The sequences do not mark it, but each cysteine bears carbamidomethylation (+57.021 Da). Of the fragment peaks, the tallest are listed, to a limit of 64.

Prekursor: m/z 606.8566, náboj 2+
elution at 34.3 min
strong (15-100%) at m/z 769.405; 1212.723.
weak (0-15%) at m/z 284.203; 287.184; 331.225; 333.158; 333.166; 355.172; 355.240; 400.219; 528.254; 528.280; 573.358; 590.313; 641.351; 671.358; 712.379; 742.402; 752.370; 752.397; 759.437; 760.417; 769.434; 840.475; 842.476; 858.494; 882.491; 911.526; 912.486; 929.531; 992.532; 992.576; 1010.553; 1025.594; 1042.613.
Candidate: AVLAVADLERR (99%)
Formula: C52H93N17O16
Monoisotopic mass: 1211.6986 Da
Precursor error: +0.0 ppm
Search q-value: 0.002
Measured neutral mass: 1211.699 Da
Residues the ladder does not order: A1-V2, V5-D7, L8-E9
Fragment assignments:
284.203 → b3
331.225 → y2
355.240 → b4
573.358 → y4
671.358 → y5-NH3
742.402 → y6-NH3
840.475 → y7-H2O
858.494 → y7
911.526 → y8-H2O
929.531 → y8
1025.594 → y9-NH3
1042.613 → y9
1212.723 → parent

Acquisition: Taxon: Arabidopsis thaliana. Recorded for this sample: material: seedlings; time: 10 days; extract: anti-GFP immunoprecipitation. The proteins underwent trypsin digestion. Run on timsTOF Pro, fragmented with CID.